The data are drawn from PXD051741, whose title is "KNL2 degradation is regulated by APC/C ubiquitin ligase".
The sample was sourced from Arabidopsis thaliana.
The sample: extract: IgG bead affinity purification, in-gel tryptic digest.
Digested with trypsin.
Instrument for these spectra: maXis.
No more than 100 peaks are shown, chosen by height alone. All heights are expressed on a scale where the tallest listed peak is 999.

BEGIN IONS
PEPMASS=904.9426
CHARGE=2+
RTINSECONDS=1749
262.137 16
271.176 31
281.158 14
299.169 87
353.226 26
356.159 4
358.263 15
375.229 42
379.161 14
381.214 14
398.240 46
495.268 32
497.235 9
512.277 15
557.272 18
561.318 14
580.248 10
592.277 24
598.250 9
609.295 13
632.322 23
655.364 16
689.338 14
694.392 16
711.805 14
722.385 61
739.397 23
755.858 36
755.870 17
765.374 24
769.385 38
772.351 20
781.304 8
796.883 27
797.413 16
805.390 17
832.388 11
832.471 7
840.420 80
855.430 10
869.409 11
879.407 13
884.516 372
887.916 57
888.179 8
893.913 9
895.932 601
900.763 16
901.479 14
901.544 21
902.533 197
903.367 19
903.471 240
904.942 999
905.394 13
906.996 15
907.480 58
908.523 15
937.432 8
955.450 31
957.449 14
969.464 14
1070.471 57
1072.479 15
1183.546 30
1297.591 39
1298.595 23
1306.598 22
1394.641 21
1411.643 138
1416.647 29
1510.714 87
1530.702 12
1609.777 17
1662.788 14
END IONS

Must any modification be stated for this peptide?
Modifications to report: none.

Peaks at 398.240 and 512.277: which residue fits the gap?
The distance between the peaks is 114.037, which fits the residue mass of asparagine (N), 114.043.

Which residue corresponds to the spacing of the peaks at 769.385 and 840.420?
The separation is 71.035, consistent with alanine (A) at residue mass 71.037.

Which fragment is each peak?
y2 at 262.137; a3 at 271.176; b3-H2O at 281.158; b3 at 299.169; y3 at 375.229; b4-NH3 at 381.214; b4 at 398.240; b5 at 512.277; y10^2 at 592.277; b6-NH3 at 609.295; y5 at 632.322; b7-NH3 at 722.385; b7 at 739.397; y13^2 at 755.858; b14-H2O^2 at 765.374; y6 at 769.385; y14-NH3^2 at 796.883; y14^2 at 805.390; y15-NH3^2 at 832.388; y7 at 840.420; precursor-H2O^2 at 895.932; precursor^2 at 904.942; y8-H2O at 937.432; y8 at 955.450; b9 at 969.464; y9 at 1070.471; y10 at 1183.546; y11 at 1297.591; y11 iso1 at 1298.595; b12 at 1306.598; y12-NH3 at 1394.641; y12 at 1411.643; b13-H2O at 1416.647; y13 at 1510.714; b14-NH3 at 1530.702; y14 at 1609.777; b15 at 1662.788

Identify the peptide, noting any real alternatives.
QAVVNNLDDAHEQIDK, very strong

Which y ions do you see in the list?
y2, y3, y5, y6, y7, y8, y9, y10, y11, y12, y13 and y14.

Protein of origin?
Pyruvate decarboxylase 1 (PDC1, O82647), residues 177 to 192 (not unique: other genes encoding it, 1).

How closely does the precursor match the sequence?
The calculated m/z is 904.9423, so the error is +0.3 ppm.